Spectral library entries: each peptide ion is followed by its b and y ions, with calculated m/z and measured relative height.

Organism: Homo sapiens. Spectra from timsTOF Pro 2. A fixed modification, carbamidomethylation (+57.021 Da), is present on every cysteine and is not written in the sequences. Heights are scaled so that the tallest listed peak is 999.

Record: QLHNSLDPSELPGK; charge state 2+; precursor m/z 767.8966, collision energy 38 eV
301.187:999 "y3",
379.209:536 "b3",
414.271:919 "y4",
543.314:282 "y5",
630.346:847 "y6",
693.368:811 "b6",
727.398:630 "y7",
808.395:311 "b7",
842.425:391 "y8",
1042.542:376 "y10",
1121.522:622 "b10",
1406.727:702 "y13"

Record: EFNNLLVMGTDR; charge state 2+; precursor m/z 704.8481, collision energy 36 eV
448.215:652 "y4",
579.255:539 "y5",
678.324:547 "y6",
731.372:860 "b6",
791.408:999 "y7",
1018.535:773 "y9",
1132.578:704 "y10"

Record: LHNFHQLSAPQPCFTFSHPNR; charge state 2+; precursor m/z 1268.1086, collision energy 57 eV
523.274:727 "y4",
649.320:889 "b5",
777.379:867 "b6",
890.463:485 "b7",
977.495:999 "b8",
1048.532:595 "b9",
1165.521:66 "y9",
1273.644:411 "b11"

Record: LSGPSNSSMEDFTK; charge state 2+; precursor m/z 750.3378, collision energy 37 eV
510.256:999 "y4",
639.298:851 "y5",
770.339:903 "y6",
857.371:503 "y7",
944.403:910 "y8",
1058.446:488 "y9",
1145.478:414 "y10",
1242.531:392 "y11",
1299.552:259 "y12"

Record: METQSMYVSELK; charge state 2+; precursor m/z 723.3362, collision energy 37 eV
362.138:460 "b3",
389.239:999 "y3",
490.197:698 "b4",
575.340:817 "y5",
577.229:619 "b5",
738.403:769 "y6",
956.476:721 "y8",
1084.534:460 "y9",
1185.582:198 "y10",
1314.625:373 "y11"